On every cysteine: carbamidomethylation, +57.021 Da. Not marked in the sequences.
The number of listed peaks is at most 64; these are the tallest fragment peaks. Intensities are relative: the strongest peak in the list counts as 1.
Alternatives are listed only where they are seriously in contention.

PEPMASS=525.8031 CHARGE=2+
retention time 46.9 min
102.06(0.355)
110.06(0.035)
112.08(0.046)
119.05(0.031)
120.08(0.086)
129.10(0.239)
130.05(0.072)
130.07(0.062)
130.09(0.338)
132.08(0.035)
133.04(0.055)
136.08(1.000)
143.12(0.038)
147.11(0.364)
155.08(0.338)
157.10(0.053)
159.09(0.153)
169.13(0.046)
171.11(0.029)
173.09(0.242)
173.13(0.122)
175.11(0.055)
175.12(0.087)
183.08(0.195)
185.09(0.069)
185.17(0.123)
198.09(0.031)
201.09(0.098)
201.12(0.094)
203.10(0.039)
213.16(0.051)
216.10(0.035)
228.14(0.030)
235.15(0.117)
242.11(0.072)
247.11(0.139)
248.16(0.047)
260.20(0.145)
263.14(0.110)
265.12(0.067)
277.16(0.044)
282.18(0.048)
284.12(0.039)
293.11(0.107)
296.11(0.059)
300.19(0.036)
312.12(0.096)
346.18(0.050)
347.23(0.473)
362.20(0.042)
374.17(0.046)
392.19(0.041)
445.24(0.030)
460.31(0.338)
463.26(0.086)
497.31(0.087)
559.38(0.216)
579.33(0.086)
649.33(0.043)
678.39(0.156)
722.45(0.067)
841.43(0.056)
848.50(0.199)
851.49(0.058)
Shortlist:
1) TTGIVQYLR: very strong, 98%
Modified residues: none
Molecular formula: C47H79N13O14
Protein: ABC transmembrane type-1 domain-containing protein (HMPREF9195_01699, A0AA87NKP1)
Order taken from the database: G3-I4, Q6-L8
Marked peaks: 136.08 imm Y; 175.11 a(2); 175.12 y(1); 185.09 b(2)-H2O; 203.10 b(2); 242.11 b(3)-H2O; 579.33 y(4); 678.39 y(5); 848.50 y(7)
Likely also present: EAEYVISLK, 2+, precursor 526.29. Ions: 147.11 y(1); 201.09 b(2); 260.20 y(2); 347.23 y(3); 460.31 y(4); 559.38 y(5); 722.45 y(6); 851.49 y(7)

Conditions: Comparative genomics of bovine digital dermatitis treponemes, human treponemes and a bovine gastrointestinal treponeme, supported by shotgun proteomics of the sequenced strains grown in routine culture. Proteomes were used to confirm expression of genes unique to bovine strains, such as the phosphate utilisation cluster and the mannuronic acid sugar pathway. Recorded for this sample: organism: Treponema sp. T19; material: cell pellet. Peptides were generated by digestion with trypsin. What were the spectra measured on? Q Exactive.